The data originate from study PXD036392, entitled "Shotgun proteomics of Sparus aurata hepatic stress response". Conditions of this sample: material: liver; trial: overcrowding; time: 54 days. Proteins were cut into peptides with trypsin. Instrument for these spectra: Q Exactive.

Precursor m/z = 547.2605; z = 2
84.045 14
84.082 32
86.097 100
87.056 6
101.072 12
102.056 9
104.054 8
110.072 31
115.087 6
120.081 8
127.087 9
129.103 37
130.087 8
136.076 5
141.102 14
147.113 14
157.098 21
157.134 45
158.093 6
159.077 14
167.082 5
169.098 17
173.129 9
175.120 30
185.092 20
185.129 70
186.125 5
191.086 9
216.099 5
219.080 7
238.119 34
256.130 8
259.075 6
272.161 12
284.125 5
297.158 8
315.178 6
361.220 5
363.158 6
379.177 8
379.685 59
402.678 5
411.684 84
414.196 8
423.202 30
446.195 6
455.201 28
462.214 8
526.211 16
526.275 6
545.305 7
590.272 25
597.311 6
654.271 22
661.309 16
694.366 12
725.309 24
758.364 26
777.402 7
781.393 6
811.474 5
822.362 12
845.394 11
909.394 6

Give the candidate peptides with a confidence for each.
* LASPAQM(ox)GM(ox)R: 99%

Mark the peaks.
84.045: Imm-Q-NH3
86.097: Imm-L/I
101.072: Imm-Q
104.054: Imm-M
141.102: internal PA-CO
157.098: internal SP-CO
157.134: a2
158.093: y1-NH3
159.077: internal AS
167.082: internal SP-H2O
169.098: internal PA
175.120: y1
185.092: internal SP
185.129: b2
238.119: internal ASP-H2O
256.130: internal ASP
272.161: b3
297.158: internal PAQ
315.178: y3-CH4SO
363.158: y6^2
379.177: y3
379.685: y7-CH4SO^2
411.684: y7^2
423.202: y8-CH4SO^2
446.195: y8-H2O^2
455.201: y8^2
462.214: y4-CH4SO
526.211: y4
590.272: y5-CH4SO
654.271: y5
661.309: y6-CH4SO
725.309: y6
758.364: y7-CH4SO
822.362: y7
845.394: y8-CH4SO
909.394: y8

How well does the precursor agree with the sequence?
Against the calculated m/z of 547.2601, the error is +0.8 ppm.